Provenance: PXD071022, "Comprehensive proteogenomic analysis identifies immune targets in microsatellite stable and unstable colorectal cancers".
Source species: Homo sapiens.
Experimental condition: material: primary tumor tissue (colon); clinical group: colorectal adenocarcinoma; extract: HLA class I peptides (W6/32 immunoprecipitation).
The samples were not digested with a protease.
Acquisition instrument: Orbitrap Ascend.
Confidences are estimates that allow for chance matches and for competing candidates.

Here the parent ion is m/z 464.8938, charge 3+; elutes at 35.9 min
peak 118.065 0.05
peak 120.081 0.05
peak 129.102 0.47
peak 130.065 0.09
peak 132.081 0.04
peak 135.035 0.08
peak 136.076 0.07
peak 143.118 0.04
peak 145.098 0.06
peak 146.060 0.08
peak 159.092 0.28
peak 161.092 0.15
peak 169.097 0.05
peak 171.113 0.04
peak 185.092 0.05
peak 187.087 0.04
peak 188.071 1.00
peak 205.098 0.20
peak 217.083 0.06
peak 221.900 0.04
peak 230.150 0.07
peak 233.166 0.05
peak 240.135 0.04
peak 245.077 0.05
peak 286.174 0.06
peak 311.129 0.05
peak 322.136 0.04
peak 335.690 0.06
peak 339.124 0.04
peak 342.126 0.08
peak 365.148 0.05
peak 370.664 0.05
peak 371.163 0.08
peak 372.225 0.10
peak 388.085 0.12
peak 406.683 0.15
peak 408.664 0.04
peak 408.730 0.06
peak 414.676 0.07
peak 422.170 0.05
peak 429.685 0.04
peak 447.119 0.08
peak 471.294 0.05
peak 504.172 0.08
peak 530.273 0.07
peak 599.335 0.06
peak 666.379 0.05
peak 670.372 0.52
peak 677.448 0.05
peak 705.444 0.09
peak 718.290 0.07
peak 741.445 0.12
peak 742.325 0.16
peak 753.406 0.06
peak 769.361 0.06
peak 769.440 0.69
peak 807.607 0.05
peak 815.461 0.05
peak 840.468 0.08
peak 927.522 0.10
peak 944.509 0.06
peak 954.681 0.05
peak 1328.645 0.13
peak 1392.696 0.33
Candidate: ATKAVTKDEDEW
Estimated confidence: fairly confident, 90%
PTMs: none | Theoretical neutral mass: 1391.6569 Da | Precursor error: +1.9 ppm | Share of listed intensity explained: 12% | Backbone bonds with an ion: 6 of 11 | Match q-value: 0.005 | Source protein: Protein CDV3 homolog (CDV3, Q9UKY7) | Protein positions: 74-85 | Species: Homo sapiens
Peak assignments: a2 = 145.098; W immonium = 159.092; y1-H2O = 187.087; y1 = 205.098; b4 = 372.225; b5 = 471.294; b10^2+ = 530.273; b8 = 815.461; b9 = 944.509